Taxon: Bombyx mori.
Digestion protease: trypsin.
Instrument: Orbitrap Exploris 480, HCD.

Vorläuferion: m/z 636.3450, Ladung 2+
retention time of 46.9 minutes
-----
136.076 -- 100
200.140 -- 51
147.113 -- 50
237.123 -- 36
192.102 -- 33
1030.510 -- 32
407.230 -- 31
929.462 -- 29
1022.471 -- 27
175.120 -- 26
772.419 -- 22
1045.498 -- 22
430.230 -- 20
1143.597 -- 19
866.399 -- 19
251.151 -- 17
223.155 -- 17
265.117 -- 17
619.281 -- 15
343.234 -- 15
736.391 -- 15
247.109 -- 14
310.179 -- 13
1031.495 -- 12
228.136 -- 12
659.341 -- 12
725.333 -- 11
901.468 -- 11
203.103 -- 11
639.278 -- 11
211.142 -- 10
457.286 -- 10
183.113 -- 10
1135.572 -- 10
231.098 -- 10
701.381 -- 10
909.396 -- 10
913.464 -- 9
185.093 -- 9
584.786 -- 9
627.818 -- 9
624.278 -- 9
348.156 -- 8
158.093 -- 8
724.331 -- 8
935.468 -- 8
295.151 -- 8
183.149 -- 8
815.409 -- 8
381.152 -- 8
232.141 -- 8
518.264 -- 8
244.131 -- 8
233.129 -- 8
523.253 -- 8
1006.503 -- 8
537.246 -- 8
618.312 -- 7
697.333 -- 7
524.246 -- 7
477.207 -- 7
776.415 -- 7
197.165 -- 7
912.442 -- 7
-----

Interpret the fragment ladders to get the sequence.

For precursor m/z 636.3450 and charge 2+: neutral mass 1270.675 Da.

y ladder, read from the C-terminal end, beginning with water plus a proton (19.018):
y1 147.113: +128.095 = K
y3 343.234: +196.121 = a gap that fits P + V (order open)
y4 457.286: +114.052 = N
y6 659.341: +202.055 = a gap that fits D + S (order open)
y7 772.419: +113.078 = L/I
y8 901.468: +129.049 = E
y9 1030.510: +129.042 = E
y10 1143.597: +113.087 = L/I
How far from the last y ion to MH+? 128.09 = K

b ions read from the N-terminal end; the starting point is a proton (1.007):
b? 815.409: +814.402 = a stretch that the mass alone does not identify
b? 929.462: +114.053 = N
End of the b ladder to MH+ - H2O: 324.21 = a stretch that the mass alone does not identify

The steps fix KLEEL<202.055>N<196.121>K, where a mass stands for residues that they leave open. Each L may be isoleucine.

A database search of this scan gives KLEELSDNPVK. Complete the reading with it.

Gap 202.055 -> SD (202.059)
Gap 196.121 -> PV (196.121)
Peptide mass: 1270.677 Da (calculated).

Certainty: 0.99
Fragment assignments: y1 147.113 | y3 343.234 | y4 457.286 | y6 659.341 | y7 772.419 | b7 815.409 | y8 901.468 | b8-NH3 912.442 | b8 929.462 | y9 1030.510 | y10 1143.597